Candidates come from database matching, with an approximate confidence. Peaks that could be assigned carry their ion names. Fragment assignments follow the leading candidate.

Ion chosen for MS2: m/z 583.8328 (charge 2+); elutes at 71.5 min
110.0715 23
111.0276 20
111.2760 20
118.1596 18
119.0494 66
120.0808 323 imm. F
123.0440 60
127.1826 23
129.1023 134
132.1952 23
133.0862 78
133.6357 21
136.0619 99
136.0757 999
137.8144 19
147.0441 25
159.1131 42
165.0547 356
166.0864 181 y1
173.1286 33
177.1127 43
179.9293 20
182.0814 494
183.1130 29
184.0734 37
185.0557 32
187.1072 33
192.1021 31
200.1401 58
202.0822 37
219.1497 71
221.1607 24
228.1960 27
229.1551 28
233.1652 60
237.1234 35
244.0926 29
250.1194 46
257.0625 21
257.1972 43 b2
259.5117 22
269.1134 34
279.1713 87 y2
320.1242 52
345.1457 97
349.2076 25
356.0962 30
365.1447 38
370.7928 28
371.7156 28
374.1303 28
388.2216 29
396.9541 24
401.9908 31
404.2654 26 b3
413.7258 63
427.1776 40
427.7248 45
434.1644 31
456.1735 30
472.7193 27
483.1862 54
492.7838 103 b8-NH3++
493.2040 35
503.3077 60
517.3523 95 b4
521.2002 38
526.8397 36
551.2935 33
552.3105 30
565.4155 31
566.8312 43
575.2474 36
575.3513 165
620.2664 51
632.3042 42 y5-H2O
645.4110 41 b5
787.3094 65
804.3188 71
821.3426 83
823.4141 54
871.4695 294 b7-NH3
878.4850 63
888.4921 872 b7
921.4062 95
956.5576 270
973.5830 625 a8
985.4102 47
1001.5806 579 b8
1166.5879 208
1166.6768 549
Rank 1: KKFIQENIF, probability 99%
Modifications: none; Monoisotopic mass: 1165.6495 Da; Matched intensity: 35%; Protein: Protein disulfide-isomerase A3 (PDIA3, P30101); Protein positions: 233-241; Species: Homo sapiens; Residues whose order the peaks leave open: E6-N7

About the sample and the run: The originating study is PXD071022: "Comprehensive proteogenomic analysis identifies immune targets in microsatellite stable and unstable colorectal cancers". The sample is from Homo sapiens. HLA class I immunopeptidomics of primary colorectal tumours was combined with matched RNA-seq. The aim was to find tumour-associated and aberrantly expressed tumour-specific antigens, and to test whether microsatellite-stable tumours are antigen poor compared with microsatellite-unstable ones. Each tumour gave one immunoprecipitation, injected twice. These are peptides measured without any protease digest. Note that the instrument was Orbitrap Ascend.